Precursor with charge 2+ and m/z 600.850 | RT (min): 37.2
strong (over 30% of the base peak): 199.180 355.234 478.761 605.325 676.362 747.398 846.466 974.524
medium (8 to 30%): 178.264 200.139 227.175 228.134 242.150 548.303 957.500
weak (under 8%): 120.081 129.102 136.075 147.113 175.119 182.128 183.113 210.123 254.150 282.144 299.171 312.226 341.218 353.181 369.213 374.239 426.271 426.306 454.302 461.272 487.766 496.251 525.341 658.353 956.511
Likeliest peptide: LIQVAAGSSNLK (0.99)
Monoisotopic mass: 1199.6874 Da | Intensity explained: 88% | Backbone bonds with an ion: 9 of 11 | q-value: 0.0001 | Protein: aldehyde dehydrogenase (NAD(+)) (ALDH2, A0A096N8X2) | Location: 269-280 | Neutral mass: 1199.685 Da | Order not fixed by the main ion series: N10-L11
Fragment matches: 147.113: y(1), 374.239: y(3), 461.272: y(4), 548.303: y(5), 605.325: y(6), 676.362: y(7), 747.398: y(8), 846.466: y(9), 974.524: y(10), 487.766: y(10)++, 227.175: b(2), 355.234: b(3), 454.302: b(4), 525.341: b(5), 129.102: y(1)-H2O, 658.353: y(7)-H2O, 956.511: y(10)-H2O, 957.500: y(10)-NH3, 478.761: y(10)-H2O++, 199.180: a(2), 426.306: a(4), 200.139: internal-QV-CO, 228.134: internal-QV, 242.150: internal-IQ, 299.171: internal-QVA, 341.218: internal-IQV

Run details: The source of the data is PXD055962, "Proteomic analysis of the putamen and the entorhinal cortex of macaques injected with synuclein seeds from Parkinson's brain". Baboons were injected in the striatum with small or large alpha-synuclein proteopathic seeds purified from Parkinson's disease brains to study prion-like spreading in primates. Proteomics of the putamen (local) and entorhinal cortex (distant) was performed to assess temporal and spatial responses to seed injection. Sample details: organism: Papio (baboon). Digested with trypsin. Precursors were fragmented using HCD; instrument: Orbitrap Fusion Lumos.